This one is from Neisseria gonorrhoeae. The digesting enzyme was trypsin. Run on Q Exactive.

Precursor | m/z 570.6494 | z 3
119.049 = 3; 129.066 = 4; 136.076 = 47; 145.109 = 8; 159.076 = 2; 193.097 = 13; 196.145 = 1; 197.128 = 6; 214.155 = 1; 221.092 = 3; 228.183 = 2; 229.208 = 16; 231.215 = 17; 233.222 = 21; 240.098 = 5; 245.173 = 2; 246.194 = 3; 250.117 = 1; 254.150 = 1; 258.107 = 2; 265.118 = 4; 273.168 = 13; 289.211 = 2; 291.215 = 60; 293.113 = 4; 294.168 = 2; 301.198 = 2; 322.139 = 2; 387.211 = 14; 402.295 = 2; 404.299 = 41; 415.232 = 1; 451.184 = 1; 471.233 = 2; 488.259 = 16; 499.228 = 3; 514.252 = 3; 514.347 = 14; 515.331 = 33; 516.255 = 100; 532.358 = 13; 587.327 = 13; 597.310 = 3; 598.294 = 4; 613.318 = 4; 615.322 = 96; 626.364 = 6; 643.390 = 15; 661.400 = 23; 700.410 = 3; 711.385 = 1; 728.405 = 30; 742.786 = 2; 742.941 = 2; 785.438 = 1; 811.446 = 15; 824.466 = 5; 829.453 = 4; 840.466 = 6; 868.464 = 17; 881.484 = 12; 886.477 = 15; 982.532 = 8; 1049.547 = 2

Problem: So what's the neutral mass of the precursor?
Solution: 1708.926 Da, calculated as (m/z − 1.00728) × 3.

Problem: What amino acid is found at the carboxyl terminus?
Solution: Lysine, i.e. K.

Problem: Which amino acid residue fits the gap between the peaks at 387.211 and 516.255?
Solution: With a residue mass of 129.043, glutamate (E) matches the gap of 129.044.

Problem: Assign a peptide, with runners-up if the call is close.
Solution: [iTRAQ4plex]-QNEVLTGYEQLK[iTRAQ4plex], 99%

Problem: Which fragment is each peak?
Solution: b3 at 516.255, b4 at 615.322, y1 at 291.215, imm. Y at 136.076, y2 at 404.299, y3-17 at 515.331, b5 at 728.405, y4 at 661.400, b7-18 at 868.464, a3 at 488.259, b6-18 at 811.446, y4-18 at 643.390, b7 at 886.477, y3-18 at 514.347, b2 at 387.211, internal GY-28 at 193.097, a4 at 587.327, y3 at 532.358, b1 at 273.168, y6 at 881.484, whole tag at 145.109, y7 at 982.532, y5 at 824.466, internal EQ-18 at 240.098, b6 at 829.453, internal YE at 293.113, b4-17 at 598.294, internal YE-28 at 265.118, internal GY at 221.092, b3-17 at 499.228, a5 at 700.410, b4-18 at 597.310, a1 at 245.173, internal EQ at 258.107, internal TGY at 322.139, internal TG at 159.076, b8 at 1049.547, b5-17 at 711.385, internal TGYE at 451.184

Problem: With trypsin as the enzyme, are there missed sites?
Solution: Count: 0.

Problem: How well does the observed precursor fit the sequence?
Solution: Calculated m/z: 570.6486; error: +1.4 ppm.

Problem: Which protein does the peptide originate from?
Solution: Cell division protein FtsN (tpc, Q50991), residues 6 to 17; number of other genes with the same peptide: 2.

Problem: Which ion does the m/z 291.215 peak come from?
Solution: The peak at m/z 291.215 is assigned to y1, which represents the last residue (K), charge 1+.